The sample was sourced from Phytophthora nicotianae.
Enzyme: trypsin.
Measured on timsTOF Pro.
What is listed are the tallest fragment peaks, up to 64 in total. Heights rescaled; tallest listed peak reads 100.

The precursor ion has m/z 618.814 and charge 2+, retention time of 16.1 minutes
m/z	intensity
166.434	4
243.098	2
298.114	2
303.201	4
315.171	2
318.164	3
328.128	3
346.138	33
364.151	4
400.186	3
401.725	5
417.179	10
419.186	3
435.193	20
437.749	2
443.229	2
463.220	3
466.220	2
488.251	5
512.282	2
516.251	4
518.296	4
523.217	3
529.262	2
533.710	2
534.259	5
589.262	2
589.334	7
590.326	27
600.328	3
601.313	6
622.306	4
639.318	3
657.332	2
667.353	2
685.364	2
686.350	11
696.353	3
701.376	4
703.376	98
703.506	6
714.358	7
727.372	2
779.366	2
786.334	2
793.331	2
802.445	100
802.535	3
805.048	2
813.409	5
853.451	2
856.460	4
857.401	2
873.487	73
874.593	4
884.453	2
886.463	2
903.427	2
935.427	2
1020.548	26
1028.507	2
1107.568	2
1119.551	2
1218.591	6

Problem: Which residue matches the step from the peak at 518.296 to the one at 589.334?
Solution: The gap amounts to 71.038; the matching residue is alanine (A) at residue mass 71.037.

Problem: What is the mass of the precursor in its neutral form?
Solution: Result 1235.613 Da; calc: (m/z − 1.00728) × 2.

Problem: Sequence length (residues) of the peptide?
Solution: Length: 12 residues.

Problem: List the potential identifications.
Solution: ESFAVNANTGVK (prob. 0.99)

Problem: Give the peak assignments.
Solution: {"303.201": "y3", "346.138": "b3-H2O", "364.151": "b3", "401.725": "y8^2", "417.179": "b4-H2O", "435.193": "b4", "516.251": "b5-H2O", "518.296": "y5", "534.259": "b5", "589.334": "y6", "685.364": "y7-H2O", "686.350": "y7-NH3", "703.376": "y7", "802.445": "y8", "856.460": "y9-NH3", "873.487": "y9", "1020.548": "y10", "1107.568": "y11"}

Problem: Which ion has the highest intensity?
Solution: For m/z 802.445, the assignment is y8: the last 8 residues (VNANTGVK), charge 1+.

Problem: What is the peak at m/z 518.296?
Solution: Ion: y5. m/z: 518.296. Corresponds to the last 5 residues (NTGVK), charge 1+.

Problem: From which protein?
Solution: ABC transporter domain-containing protein (L914_08969, W2NBW0), residues 1868 to 1879 (not unique: other genes encoding it, 4).